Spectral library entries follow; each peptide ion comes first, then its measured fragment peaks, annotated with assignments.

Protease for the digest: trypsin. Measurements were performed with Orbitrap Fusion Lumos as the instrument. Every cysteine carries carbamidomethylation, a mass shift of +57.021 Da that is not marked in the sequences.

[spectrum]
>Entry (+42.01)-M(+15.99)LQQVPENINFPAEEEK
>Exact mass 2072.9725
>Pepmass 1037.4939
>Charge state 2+
m/z;RA;ion
702.328;100;y6
190.053;77;b1
242.149;46;int. LQ
850.449;41;
370.207;36;int. LQQ
559.252;35;b4
1416.656;30;y12
303.137;23;b2
431.196;22;b3
963.434;20;y8
849.404;19;y7
715.344;19;
1107.567;18;
257.124;14;int. QQ
353.183;13;
341.145;13;int. PEN
556.226;13;int. PAEEE
568.268;12;int. PENIN
428.178;12;
921.489;12;
1270.617;12;
320.164;11;
178.214;11;
454.231;10;int. QVPE
427.184;8;int. PAEE
922.480;8;
534.237;8;y4
426.232;8;
658.324;8;b5
136.075;8;
159.091;7;
495.256;7;b4-CH4SO
387.190;7;y3-H2O
405.195;7;y3
362.135;6;
298.138;6;int. PAE
259.177;6;
239.112;6;
684.320;6;y6-H2O
240.098;6;
Confidence in the match: near certain

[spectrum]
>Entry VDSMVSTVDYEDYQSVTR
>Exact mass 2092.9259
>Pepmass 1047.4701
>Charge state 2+
m/z;RA;ion
1275.545;100;y10
1562.694;81;y13
753.387;81;y6
302.134;73;b3
1160.517;46;y9
1374.614;45;y11
284.123;41;b3-H2O
1475.666;37;y12
433.174;30;b4
868.413;28;y7
215.102;26;b2
997.460;25;y8
316.095;24;int. DSM-H2O
334.106;20;int. DSM
415.163;19;b4-H2O
572.295;18;
339.165;17;
219.079;17;int. SM
459.209;15;
175.119;14;y1
462.266;14;y4
357.175;14;
1564.685;14;
441.196;14;
1526.670;14;
701.336;13;
346.123;12;
405.181;12;a4
387.167;11;
347.226;10;
191.084;10;int. SM-CO
590.325;9;y5
476.266;9;
328.114;8;
457.260;8;
318.148;8;int. SMV
276.166;8;y2
1661.770;8;y14
532.243;8;b5
104.052;8;Imm-M
Confidence in the match: near certain